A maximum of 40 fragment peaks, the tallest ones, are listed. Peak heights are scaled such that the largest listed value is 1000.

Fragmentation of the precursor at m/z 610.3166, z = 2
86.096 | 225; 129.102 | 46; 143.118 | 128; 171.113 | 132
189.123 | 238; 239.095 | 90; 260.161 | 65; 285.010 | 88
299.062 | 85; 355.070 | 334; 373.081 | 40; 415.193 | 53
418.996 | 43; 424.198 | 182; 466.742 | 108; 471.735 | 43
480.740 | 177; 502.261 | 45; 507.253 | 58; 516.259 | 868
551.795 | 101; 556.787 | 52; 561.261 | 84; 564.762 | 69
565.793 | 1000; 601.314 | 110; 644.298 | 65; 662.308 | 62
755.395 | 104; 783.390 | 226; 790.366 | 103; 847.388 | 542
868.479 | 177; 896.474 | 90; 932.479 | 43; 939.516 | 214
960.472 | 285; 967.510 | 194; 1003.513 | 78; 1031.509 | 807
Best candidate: RM[Oxidation]WATQGLAVA
Confidence in the match: high
Explained intensity: 78%
Bond coverage: 7 of 10
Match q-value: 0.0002
Protein's organism: Homo sapiens
Precursor neutral mass: 1218.619 Da
Interpreted peaks:
86.096 | 225 "imm. L/I"; 129.102 | 46 "none"; 143.118 | 128 "none"; 171.113 | 132 "y2-H2O"
189.123 | 238 "y2"; 239.095 | 90 "none"; 260.161 | 65 "y3"; 285.010 | 88 "none"
299.062 | 85 "none"; 355.070 | 334 "none"; 373.081 | 40 "none"; 415.193 | 53 "b7-H2O(2+)"
418.996 | 43 "none"; 424.198 | 182 "b7(2+)"; 466.742 | 108 "none"; 471.735 | 43 "b8-H2O(2+)"
480.740 | 177 "b8(2+)"; 502.261 | 45 "none"; 507.253 | 58 "b9-H2O(2+)"; 516.259 | 868 "b9(2+)"
551.795 | 101 "none"; 556.787 | 52 "b10-H2O(2+)"; 561.261 | 84 "b4"; 564.762 | 69 "none"
565.793 | 1000 "b10(2+)"; 601.314 | 110 "precursor-H2O(2+)"; 644.298 | 65 "b5-H2O"; 662.308 | 62 "b5"
755.395 | 104 "none"; 783.390 | 226 "b7-CH4SO"; 790.366 | 103 "b6"; 847.388 | 542 "b7"
868.479 | 177 "none"; 896.474 | 90 "b8-CH4SO"; 932.479 | 43 "a8"; 939.516 | 214 "none"
960.472 | 285 "b8"; 967.510 | 194 "b9-CH4SO"; 1003.513 | 78 "a9"; 1031.509 | 807 "b9"

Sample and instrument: The sample originates from Homo sapiens. Recorded for this sample: run type: fraction series; strain: SK-N-MC expressing HLA-A*02:01; material: cells; health: Ewing sarcoma; treatment: interferon gamma; dose: 100 IU/mL; time: 24 h; extract: HLA class I peptides (bb7.2 immunoprecipitation); fraction: 2. These peptides were analyzed without prior protease digestion. Mass spectrometer Orbitrap Fusion, fragmentation HCD.